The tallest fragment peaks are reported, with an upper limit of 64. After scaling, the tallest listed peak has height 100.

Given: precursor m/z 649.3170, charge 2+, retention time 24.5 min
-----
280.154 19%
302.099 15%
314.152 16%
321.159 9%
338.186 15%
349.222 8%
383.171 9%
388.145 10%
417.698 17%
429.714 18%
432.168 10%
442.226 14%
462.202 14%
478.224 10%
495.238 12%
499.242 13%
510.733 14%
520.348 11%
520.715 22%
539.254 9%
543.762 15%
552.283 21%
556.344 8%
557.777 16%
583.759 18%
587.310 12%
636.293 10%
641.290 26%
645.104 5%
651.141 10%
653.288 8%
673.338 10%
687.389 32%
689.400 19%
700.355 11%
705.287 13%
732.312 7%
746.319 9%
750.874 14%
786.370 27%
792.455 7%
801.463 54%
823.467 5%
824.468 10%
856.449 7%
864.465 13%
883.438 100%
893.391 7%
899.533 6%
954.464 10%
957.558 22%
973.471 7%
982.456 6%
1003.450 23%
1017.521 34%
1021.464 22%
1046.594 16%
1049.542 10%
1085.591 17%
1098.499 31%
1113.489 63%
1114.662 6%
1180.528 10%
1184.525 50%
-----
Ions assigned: 883.44 -> y7, 1113.49 -> y9, 1184.53 -> y10, 786.37 -> y6, 552.28 -> y4, 583.76 -> y10-H2O(2+), 338.19 -> y2, 302.10 -> int. ADD, 442.23 -> y7(2+), 321.16 -> y2-NH3
Peptide call: IADDPSFVDYR - 0.90
PTMs: none
Elemental formula: C58H84N14O20
Theoretical neutral mass: 1296.5986 Da
Error: +16.0 ppm
Matched intensity: 30%
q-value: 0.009
Measured neutral mass: 1296.619 Da
Order not shown by the fragments: S6-F7, V8-D9, Y10-R11

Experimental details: The sample was sourced from Phytophthora nicotianae. Recorded for this sample: material: zoospore flagella membrane fraction; time: zoospore stage; medium: V8 liquid medium, then 2% water agar for 7 days, zoospores released in water; extract: membrane-enriched (Mem-PER), SDS-PAGE gel band in-gel tryptic digest. The proteins were cleaved with trypsin. Measured on timsTOF Pro.